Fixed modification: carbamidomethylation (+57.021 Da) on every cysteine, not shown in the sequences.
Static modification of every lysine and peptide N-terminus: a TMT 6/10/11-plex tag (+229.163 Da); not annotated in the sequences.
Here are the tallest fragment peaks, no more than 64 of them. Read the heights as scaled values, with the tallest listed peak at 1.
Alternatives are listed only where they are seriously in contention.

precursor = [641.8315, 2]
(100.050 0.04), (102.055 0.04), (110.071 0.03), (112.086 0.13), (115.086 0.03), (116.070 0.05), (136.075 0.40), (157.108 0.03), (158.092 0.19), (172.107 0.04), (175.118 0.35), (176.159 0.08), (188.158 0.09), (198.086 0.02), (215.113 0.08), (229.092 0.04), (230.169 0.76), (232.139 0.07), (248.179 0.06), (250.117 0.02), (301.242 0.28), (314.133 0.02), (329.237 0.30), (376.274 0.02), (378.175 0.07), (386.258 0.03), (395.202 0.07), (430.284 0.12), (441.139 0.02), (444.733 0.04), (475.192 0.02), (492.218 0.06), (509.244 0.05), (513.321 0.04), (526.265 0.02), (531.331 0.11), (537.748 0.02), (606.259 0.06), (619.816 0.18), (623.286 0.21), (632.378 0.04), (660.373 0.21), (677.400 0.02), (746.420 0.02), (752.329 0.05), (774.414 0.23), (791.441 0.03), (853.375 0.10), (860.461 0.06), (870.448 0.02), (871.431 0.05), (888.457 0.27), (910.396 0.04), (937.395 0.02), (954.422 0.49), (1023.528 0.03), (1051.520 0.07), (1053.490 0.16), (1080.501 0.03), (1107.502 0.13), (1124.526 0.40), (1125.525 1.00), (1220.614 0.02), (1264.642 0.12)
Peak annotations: [(175.12, "y1 +R"), (232.14, "y2 +G"), (395.20, "y3 +Y"), (509.24, "y4 +N"), (623.29, "y5 +N"), (752.33, "y6 +E"), (853.38, "y7 +T"), (954.42, "y8 +T"), (329.24, "b1 +V"), (430.28, "b2 +T"), (531.33, "b3 +T"), (660.37, "b4 +E"), (774.41, "b5 +N"), (888.46, "b6 +N"), (1051.52, "b7 +Y"), (157.11, "y1-H2O"), (158.09, "y1-NH3"), (215.11, "y2-NH3"), (378.18, "y3-NH3"), (492.22, "y4-NH3"), (606.26, "y5-NH3"), (937.40, "y8-NH3"), (513.32, "b3-H2O"), (870.45, "b6-H2O"), (871.43, "b6-NH3"), (301.24, "a1"), (632.38, "a4"), (746.42, "a5"), (860.46, "a6"), (1023.53, "a7"), (229.09, "int(NN)"), (102.06, "Imm-E"), (112.09, "Imm-R-NH3"), (136.08, "Imm-Y"), (230.17, "cleaved tag")]
Best candidate: VTTENNYGR
Est. probability: 99%
Could also be: none
Modifications: only the fixed ones
Calculated monoisotopic mass: 1281.6516 Da
Share of listed intensity explained: 65%
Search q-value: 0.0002
From protein: enoyl-CoA hydratase (NEMVEDRAFT_v1g189124, A7SF39)
Organism: Nematostella vectensis
Order not shown by the fragments: none

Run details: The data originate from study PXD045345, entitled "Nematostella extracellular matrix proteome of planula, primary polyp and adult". This sample is of Nematostella vectensis origin. Digestion: trypsin. Mass spectrometer: Q Exactive.